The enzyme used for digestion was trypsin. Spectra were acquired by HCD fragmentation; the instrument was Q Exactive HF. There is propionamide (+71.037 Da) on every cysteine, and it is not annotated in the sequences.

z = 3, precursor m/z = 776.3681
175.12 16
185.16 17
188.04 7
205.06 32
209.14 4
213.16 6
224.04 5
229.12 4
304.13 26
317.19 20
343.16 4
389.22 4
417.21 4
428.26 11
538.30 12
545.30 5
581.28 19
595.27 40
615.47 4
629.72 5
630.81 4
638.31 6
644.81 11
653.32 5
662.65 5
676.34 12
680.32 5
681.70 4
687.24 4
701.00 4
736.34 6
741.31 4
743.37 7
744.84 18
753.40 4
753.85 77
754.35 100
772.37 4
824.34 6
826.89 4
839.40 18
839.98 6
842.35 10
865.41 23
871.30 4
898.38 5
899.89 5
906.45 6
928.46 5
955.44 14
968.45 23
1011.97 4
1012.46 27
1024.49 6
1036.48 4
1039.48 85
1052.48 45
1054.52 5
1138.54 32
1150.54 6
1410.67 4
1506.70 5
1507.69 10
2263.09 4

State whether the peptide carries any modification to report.
None.

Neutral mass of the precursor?
By the relation M = (m/z − 1.00728) × 3, M is 2326.082 Da.

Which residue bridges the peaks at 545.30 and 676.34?
Measured gap 131.04 versus residue mass 131.04: a match to methionine (M).

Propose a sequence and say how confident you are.
1. LDNCHSTPLHVAEYMLDAAR (confidence 0.99)

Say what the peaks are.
{"y1": 175.12, "b2": 229.12, "y3": 317.19, "b3": 343.16, "y5": 545.30, "b10++": 595.27, "y11++": 638.31, "b11++": 644.81, "y6": 676.34, "b12++": 680.32, "y13++": 743.37, "b13++": 744.84, "y7": 839.40, "b7": 842.35, "y8": 968.45, "a9": 1024.49, "y9": 1039.48, "b9": 1052.48, "y10": 1138.54}

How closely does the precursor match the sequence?
Calc. m/z 776.3684, error -0.4 ppm.

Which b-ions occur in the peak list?
b2, b3, b7, b9, b10, b11, b12 and b13.

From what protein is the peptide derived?
Glycogen debranching enzyme (AGL, P35573), residues 525 to 544.

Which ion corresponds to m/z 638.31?
Peak at m/z 638.31, assigned y11++: the last 11 residues (HVAEYMLDAAR), charge 2+.